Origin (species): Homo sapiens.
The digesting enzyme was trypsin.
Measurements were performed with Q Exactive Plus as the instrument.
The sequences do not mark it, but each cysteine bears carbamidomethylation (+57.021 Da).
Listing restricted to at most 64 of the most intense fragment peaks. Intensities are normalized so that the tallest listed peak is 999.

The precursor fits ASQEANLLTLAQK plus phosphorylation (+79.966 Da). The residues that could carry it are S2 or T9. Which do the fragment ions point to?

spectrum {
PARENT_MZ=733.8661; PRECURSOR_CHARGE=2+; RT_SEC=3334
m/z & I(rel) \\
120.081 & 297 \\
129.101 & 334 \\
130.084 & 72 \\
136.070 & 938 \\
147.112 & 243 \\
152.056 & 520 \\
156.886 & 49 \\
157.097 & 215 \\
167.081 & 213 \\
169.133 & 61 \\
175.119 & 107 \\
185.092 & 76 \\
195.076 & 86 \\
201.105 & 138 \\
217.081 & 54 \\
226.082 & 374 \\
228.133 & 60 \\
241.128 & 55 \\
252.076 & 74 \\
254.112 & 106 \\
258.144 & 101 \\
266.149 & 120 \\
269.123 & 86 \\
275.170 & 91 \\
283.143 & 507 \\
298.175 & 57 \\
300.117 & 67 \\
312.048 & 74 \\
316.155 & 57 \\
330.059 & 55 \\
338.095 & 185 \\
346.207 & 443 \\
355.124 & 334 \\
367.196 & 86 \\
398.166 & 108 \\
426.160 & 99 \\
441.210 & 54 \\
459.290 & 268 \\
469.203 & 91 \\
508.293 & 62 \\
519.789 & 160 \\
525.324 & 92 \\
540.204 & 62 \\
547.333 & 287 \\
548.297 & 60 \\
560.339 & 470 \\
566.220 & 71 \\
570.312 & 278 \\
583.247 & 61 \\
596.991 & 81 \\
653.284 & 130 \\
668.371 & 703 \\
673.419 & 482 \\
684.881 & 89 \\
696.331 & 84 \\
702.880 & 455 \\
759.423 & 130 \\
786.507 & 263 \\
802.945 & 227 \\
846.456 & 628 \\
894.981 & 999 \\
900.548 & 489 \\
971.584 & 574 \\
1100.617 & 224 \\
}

The modified residue is S2: AS[+79.9663]QEANLLTLAQK. S2 fits y6 at 673.419, y8 at 900.548 and y9 at 971.584; the alternative, T9, fails to.

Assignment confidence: secure, 99%
Peaks accounted for: [(129.101, "y1-H2O"), (130.084, "y1-NH3"), (147.112, "y1"), (258.144, "y2-NH3"), (269.123, "b3-H3PO4"), (275.170, "y2"), (346.207, "y3"), (398.166, "b4-H3PO4"), (459.290, "y4"), (469.203, "b5-H3PO4"), (560.339, "y5"), (583.247, "b6-H3PO4"), (673.419, "y6"), (684.881, "precursor-H3PO4 2+"), (696.331, "b7-H3PO4"), (786.507, "y7"), (900.548, "y8"), (971.584, "y9"), (1100.617, "y10")]